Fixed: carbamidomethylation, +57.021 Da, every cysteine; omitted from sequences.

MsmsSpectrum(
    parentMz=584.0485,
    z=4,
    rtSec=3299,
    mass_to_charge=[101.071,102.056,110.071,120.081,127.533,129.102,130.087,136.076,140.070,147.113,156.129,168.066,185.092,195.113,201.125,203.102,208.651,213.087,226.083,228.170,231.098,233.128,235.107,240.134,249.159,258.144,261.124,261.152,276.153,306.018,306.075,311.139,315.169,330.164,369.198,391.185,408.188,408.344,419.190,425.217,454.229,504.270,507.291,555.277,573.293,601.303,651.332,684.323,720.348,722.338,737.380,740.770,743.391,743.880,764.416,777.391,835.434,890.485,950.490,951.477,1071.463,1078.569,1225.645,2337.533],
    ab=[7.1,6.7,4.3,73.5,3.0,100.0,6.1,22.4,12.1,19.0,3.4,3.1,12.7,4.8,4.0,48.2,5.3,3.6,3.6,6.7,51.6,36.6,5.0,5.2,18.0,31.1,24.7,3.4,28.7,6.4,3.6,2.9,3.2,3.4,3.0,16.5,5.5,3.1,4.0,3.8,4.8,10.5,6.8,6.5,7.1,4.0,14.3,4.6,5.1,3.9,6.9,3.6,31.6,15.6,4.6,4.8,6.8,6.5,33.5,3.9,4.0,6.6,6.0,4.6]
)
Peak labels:
129.102: y1-H2O
120.081: imm(F)
231.098: b2
203.102: a2
233.128: int PY-CO
950.490: y8
743.391: y12++
258.144: y2-H2O
276.153: y2
261.124: int PY
136.076: imm(Y)
147.113: y1
391.185: y3
651.332: y5
504.270: y4
573.293: b5
101.071: imm(Q)
228.170: int VK
102.056: imm(E)
1078.569: y9
555.277: b5-H2O
130.087: y1-NH3
1225.645: y10
720.348: b6
764.416: y6
213.087: b2-H2O
330.164: b3
315.169: int KGE
311.139: int YF
Call: TEVKDFQPYFKGEIFLDEK
Probability correct: 99%
Runners-up: nothing close
Mods: none; Molecular formula: C110H161N23O33; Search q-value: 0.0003; Protein: Peroxiredoxin-like 2A (PRXL2A, Q9BRX8); Protein positions: 119-137

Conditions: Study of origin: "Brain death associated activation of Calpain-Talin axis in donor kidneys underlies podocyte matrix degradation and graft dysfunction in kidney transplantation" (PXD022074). The biological material was derived from Homo sapiens. Recorded for this sample: run type: fraction series; material: kidney cortex biopsy, pooled; fraction: gel slice 20. Enzymatic digestion was performed using trypsin. MS/MS acquired on Q Exactive HF.